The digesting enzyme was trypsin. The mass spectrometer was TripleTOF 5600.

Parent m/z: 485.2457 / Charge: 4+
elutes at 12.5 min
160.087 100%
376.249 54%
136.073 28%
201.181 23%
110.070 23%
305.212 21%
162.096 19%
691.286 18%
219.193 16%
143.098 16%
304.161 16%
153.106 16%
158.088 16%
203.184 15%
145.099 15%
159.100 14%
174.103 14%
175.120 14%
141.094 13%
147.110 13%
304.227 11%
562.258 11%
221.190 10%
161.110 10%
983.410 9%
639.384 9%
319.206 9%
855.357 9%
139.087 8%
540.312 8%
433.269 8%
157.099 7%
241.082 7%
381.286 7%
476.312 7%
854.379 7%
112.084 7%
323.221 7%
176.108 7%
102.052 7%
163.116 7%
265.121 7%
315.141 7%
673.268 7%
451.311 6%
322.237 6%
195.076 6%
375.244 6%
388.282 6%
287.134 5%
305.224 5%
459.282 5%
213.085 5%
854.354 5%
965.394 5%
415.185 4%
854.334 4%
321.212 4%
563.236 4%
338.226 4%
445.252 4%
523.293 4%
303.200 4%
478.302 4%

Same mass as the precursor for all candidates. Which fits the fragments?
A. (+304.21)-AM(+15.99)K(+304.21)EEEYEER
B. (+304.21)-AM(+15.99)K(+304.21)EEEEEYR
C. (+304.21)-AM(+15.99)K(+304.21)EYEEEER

(C)

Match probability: 0.99
Peak assignments: 175.12 y1, 304.16 y2, 562.26 y4, 691.29 y5, 854.35 y6, 983.41 y7, 376.25 b1, 523.29 b2, 478.30 b3^2+, 287.13 y2-NH3, 673.27 y5-H2O, 965.39 y7-H2O, 136.07 immonium Y, 305.21 cleaved tag